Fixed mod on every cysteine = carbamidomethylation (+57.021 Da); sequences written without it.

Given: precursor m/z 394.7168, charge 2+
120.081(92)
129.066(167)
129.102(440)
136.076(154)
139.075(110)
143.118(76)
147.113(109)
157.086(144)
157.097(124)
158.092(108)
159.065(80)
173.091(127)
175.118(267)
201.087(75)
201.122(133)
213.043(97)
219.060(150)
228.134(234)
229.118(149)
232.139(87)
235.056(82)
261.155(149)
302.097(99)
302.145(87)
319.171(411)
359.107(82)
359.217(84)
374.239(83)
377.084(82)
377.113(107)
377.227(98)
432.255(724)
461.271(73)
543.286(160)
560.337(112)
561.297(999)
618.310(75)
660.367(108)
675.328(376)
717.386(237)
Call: QVEGVTR 0.95
PTMs: none | Elemental formula: C32H57N11O12 | Mass error: +0.3 ppm | Explained intensity: 36% | Backbone bonds with an ion: 4 of 6 | From protein: Ninein (NIN, Q8N4C6) | Position in protein: 1134-1140 | Organism: Homo sapiens | Measured neutral mass: 787.419 Da | Order taken from the database: G4-T6
Fragment assignments: 175.118 is y1; 432.255 is y4; 561.297 is y5; 660.367 is y6; 228.134 is b2; 158.092 is y1-NH3; 543.286 is y5-H2O

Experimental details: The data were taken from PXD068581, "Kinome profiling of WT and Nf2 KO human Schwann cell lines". The analysed material came from Homo sapiens. Conditions of this sample: strain: hTERT ipn02.3 2lambda Schwann cell line; material: cultured Schwann cells; genotype: NF2 knockout; clone: NF2 knockout clone 3; medium: DMEM with 10% fetal bovine serum; extract: multiplexed kinase inhibitor bead (MIB) enrichment. For digestion, trypsin was used. Acquired on Q Exactive HF with HCD.